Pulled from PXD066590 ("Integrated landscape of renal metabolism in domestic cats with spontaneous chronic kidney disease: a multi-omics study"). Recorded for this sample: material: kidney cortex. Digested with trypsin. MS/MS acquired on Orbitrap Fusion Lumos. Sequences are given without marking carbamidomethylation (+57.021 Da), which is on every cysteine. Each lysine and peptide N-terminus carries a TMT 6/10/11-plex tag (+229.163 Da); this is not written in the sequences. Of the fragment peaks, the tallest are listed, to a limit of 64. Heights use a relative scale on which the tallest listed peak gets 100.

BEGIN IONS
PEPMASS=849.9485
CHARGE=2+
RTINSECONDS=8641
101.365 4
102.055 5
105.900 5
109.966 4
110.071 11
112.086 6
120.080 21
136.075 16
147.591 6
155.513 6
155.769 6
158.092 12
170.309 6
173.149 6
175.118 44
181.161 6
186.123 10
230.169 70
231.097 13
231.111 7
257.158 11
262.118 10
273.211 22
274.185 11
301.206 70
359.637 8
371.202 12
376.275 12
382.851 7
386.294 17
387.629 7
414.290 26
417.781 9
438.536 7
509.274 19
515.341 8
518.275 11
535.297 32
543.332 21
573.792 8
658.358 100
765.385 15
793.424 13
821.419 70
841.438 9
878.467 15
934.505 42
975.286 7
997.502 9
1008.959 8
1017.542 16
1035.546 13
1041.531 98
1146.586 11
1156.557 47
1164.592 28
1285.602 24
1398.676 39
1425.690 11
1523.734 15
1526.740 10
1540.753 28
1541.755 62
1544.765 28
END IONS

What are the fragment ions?
102.055 imm E, 112.086 imm R-NH3, 120.080 imm F, 136.075 imm Y, 158.092 y1-NH3, 175.118 y1, 230.169 cleaved tag, 231.097 int TE, 257.158 y2-NH3, 262.118 int FN, 273.211 a1, 274.185 y2, 301.206 b1, 371.202 y3-NH3, 386.294 a2, 414.290 b2, 515.341 a3, 518.275 y4-NH3, 535.297 y4, 543.332 b3, 658.358 b4, 765.385 y6, 793.424 a5, 821.419 b5, 841.438 p-NH3^2, 878.467 y7, 934.505 b6, 1017.542 b7-H2O, 1035.546 b7, 1041.531 y8, 1146.586 b8-H2O, 1156.557 y9, 1164.592 b8, 1285.602 y10, 1398.676 y11, 1425.690 b10

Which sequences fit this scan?
- ALEDYITEFNVR [very strong, 99%]

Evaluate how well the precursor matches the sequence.
The calculated m/z is 849.9486, so the error is -0.2 ppm.

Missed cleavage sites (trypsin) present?
No, none.